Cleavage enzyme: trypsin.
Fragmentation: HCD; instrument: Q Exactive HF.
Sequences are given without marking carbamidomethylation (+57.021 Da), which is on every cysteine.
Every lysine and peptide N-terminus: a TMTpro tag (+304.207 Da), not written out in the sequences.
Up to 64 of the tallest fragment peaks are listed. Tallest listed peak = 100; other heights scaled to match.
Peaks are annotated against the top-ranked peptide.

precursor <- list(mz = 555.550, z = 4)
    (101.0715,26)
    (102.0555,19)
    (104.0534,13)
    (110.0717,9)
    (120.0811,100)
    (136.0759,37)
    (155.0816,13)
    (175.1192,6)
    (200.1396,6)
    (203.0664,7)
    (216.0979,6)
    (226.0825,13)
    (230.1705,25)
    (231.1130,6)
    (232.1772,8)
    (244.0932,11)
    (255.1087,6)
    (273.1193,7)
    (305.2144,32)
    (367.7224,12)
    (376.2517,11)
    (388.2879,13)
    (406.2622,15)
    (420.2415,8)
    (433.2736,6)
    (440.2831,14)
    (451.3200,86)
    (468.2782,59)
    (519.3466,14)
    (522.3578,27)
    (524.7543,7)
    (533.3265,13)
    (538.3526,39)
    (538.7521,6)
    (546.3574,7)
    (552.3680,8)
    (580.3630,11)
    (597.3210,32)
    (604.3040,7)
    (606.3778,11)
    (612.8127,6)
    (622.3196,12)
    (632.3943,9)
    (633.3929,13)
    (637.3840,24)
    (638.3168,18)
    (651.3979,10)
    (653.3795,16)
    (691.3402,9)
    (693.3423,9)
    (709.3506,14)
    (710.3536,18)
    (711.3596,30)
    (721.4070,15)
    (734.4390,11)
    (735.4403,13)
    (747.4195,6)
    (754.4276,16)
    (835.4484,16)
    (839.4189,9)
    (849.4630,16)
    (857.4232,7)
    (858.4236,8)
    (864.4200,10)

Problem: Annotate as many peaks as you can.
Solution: 451.3200 -> y(1)+; 538.3526 -> y(2)+; 653.3795 -> y(3)+; 754.4276 -> y(4)+; 468.2782 -> b(1)+; 597.3210 -> b(2)+; 711.3596 -> b(3)+; 839.4189 -> b(4)+; 440.2831 -> a(1)+; 255.1087 -> int. GTN-H2O; 273.1193 -> int. GTN; 101.0715 -> immonium Q; 102.0555 -> immonium E; 136.0759 -> immonium Y; 305.2144 -> whole tag

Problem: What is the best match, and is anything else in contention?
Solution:
  YENQGTNLLQTDSK, probability 0.99

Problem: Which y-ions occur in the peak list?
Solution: y1, y2, y3 and y4.

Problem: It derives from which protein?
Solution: Glutathione S-transferase F2 (GSTF2, P46422), residues 79 to 92 (other genes whose proteins hold it: 2).

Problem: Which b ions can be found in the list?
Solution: b1, b2, b3 and b4.

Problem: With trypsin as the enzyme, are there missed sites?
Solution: No missed cleavages.